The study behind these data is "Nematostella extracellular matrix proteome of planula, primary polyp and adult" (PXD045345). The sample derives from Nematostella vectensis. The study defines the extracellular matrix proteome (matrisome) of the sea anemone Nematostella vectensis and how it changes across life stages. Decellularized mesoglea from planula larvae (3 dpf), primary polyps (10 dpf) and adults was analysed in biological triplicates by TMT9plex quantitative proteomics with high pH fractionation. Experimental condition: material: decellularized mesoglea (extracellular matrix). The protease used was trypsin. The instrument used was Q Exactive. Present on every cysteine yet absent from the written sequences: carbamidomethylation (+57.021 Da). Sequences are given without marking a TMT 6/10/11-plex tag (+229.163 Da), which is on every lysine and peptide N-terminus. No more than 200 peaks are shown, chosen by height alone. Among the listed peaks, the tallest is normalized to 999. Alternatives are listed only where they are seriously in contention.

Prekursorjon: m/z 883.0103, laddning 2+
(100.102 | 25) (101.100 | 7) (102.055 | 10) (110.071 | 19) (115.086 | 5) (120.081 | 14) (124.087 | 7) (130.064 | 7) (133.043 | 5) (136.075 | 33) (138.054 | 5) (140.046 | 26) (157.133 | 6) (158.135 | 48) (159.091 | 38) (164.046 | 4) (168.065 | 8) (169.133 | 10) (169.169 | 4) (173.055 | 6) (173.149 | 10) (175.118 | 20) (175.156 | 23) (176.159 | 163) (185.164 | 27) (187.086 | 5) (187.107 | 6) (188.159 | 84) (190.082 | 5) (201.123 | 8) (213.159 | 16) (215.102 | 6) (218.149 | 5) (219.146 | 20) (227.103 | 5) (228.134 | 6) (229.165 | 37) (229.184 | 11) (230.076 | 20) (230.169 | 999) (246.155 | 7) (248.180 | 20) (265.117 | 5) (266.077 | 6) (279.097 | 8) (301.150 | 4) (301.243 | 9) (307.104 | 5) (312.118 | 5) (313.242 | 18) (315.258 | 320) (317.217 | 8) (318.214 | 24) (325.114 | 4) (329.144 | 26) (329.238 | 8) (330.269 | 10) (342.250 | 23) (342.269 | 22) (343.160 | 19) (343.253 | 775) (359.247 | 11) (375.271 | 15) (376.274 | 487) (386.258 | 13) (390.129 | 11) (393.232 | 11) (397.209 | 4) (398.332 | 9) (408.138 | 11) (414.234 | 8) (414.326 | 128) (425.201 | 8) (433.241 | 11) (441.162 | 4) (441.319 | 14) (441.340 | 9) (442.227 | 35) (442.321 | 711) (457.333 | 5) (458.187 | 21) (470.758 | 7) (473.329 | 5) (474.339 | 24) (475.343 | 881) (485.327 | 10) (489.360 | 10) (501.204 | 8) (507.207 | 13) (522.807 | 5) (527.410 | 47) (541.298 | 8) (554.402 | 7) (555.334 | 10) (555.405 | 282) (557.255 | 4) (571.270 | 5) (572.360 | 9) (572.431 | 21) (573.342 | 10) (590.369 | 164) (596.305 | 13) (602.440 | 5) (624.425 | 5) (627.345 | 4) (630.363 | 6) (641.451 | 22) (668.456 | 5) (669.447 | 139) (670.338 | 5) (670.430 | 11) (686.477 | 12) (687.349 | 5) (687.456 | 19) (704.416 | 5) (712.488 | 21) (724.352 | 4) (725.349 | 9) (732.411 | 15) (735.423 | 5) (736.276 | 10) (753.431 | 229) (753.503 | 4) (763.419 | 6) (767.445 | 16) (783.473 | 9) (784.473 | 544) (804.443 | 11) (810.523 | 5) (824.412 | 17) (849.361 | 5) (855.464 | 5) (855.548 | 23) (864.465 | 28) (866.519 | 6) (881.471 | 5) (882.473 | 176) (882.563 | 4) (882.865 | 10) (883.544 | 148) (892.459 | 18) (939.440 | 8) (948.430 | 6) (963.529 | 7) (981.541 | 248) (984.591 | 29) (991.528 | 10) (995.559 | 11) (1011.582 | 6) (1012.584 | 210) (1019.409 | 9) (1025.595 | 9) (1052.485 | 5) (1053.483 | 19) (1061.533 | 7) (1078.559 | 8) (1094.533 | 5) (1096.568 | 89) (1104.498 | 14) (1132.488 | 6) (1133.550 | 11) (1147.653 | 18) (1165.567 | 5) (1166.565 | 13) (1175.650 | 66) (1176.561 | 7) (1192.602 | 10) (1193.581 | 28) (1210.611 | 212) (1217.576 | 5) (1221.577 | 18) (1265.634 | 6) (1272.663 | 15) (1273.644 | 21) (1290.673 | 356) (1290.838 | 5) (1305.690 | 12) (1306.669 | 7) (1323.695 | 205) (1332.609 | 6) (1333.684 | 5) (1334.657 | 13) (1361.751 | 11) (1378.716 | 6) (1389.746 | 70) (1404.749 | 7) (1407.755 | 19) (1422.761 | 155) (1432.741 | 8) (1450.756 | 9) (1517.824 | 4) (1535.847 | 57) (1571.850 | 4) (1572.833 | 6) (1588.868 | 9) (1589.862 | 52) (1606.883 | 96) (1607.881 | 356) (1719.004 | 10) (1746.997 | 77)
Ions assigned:
376.274,y1
475.343,y2
590.369,y3
753.431,y4
981.541,y6
1096.568,y7
1210.611,y8
1323.695,y9
1422.761,y10
343.253,b1
442.321,b2
555.405,b3
669.447,b4
784.473,b5
1012.584,b7
1175.650,b8
1290.673,b9
1389.746,b10
359.247,y1-NH3
457.333,y2-H2O
572.360,y3-H2O
573.342,y3-NH3
735.423,y4-H2O
864.465,y5-H2O
963.529,y6-H2O
1078.559,y7-H2O
1192.602,y8-H2O
1193.581,y8-NH3
1305.690,y9-H2O
1306.669,y9-NH3
1404.749,y10-H2O
767.445,b5-NH3
866.519,b6-NH3
995.559,b7-NH3
1272.663,b9-H2O
1273.644,b9-NH3
315.258,a1
414.326,a2
527.410,a3
641.451,a4
984.591,a7
1147.653,a8
1361.751,a10
185.164,internal VI-CO
187.107,internal DV-CO
213.159,internal VI
215.102,internal DV
228.134,internal IN
230.076,internal ND
279.097,internal YD
329.144,internal NDV
343.160,internal IND
390.129,internal EYD-H2O
408.138,internal EYD
442.227,internal VIND
458.187,internal NDVE
507.207,internal DVEY
102.055,imm. E
136.075,imm. Y
230.169,intact tag
Proposed sequence: LVINDVEYDVK [99%]
Mods: only the fixed ones
Elemental formula: C75[13C]8H135N15[15N]2O24
Share of listed intensity explained: 75%
Species: Nematostella vectensis
Precursor neutral mass: 1764.006 Da